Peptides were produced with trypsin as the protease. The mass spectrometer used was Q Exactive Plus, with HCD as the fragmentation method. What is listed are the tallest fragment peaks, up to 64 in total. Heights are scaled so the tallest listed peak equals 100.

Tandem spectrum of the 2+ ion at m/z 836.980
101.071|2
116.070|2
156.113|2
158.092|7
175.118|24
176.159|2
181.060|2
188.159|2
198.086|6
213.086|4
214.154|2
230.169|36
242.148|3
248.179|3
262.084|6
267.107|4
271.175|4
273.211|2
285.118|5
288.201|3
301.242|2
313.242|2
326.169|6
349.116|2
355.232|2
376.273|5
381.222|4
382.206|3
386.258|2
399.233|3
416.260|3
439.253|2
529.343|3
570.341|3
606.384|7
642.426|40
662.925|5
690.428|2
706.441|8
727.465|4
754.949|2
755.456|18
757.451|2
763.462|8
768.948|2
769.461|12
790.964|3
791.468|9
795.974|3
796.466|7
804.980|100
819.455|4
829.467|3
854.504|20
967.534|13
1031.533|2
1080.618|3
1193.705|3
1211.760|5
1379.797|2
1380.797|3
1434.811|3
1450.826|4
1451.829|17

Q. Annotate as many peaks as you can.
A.
mz,ion
175.118,y1
288.201,y2
416.260,y3
529.343,y4
642.426,y5
757.451,y6
854.504,y7
1211.760,y8
606.384,y8²⁺
662.925,y9²⁺
706.441,y10²⁺
763.462,y11²⁺
262.084,b2
349.116,b3
819.455,b5
1031.533,b7
158.092,y1-NH3
271.175,y2-NH3
399.233,y3-NH3
754.949,y11-NH3²⁺
198.086,b2-CH4SO
285.118,b3-CH4SO
755.456,b5-CH4SO
967.534,b7-CH4SO
1080.618,b8-CH4SO
1193.705,b9-CH4SO
804.980,p-CH4SO²⁺
326.169,int PDL
355.232,int LIQ
439.253,int PDLI
570.341,int K[+229.1629]PD
101.071,Q immonium
230.169,whole tag

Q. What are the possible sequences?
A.
1. M[+15.9949]NSIK[+229.1629]PDLIQLR	high

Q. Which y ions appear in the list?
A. y1, y2, y3, y4, y5, y6, y7, y8, y9, y10 and y11.

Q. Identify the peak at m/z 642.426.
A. For m/z 642.426, the assignment is y5: the last 5 residues (LIQLR), charge 1+.

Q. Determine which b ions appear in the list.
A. b2, b3, b5 and b7.

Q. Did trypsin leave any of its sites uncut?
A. Zero.